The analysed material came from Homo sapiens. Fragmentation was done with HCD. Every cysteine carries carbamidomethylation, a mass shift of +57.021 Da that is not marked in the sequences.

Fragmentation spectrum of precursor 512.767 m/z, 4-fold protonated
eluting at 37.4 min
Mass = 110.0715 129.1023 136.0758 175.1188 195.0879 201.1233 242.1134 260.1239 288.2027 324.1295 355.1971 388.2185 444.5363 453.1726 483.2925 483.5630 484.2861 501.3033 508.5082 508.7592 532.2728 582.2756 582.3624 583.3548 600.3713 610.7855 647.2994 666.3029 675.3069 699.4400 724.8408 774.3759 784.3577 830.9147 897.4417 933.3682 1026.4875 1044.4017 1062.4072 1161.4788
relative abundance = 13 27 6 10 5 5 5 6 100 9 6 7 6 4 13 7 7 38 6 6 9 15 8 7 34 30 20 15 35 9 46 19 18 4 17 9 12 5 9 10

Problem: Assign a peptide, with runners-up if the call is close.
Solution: KTGTIVVEGHELHDEDIR
Confidence in the match: almost certain, 99%
Runners-up: none

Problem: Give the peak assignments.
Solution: [(110.07, "immonium H"), (175.12, "y1"), (195.09, "int(GH)"), (242.11, "int(TGT-H2O)"), (260.12, "int(TGT)"), (288.20, "y2"), (324.13, "int(EGH)"), (388.22, "b4"), (453.17, "int(EGHE)"), (483.29, "b5-H2O"), (483.56, "y12+++"), (501.30, "b5"), (508.51, "p-NH3++++"), (508.76, "p-NH3++++ M+1"), (532.27, "y4"), (582.28, "y9++"), (582.36, "b6-H2O"), (600.37, "b6"), (610.79, "y10++"), (647.30, "y5"), (666.30, "y11-H2O++"), (675.31, "y11++"), (699.44, "b7"), (724.84, "y12++"), (774.38, "y13++"), (784.36, "y6"), (830.91, "y14++"), (897.44, "y7"), (1026.49, "y8")]

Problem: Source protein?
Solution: Isoleucine--tRNA ligase, cytoplasmic (IARS1, P41252), residues 929 to 946.

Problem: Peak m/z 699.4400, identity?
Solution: At m/z 699.4400 the ion is b7, which denotes the first 7 residues (KTGTIVV), charge 1+.

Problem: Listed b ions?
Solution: b4, b5, b6 and b7.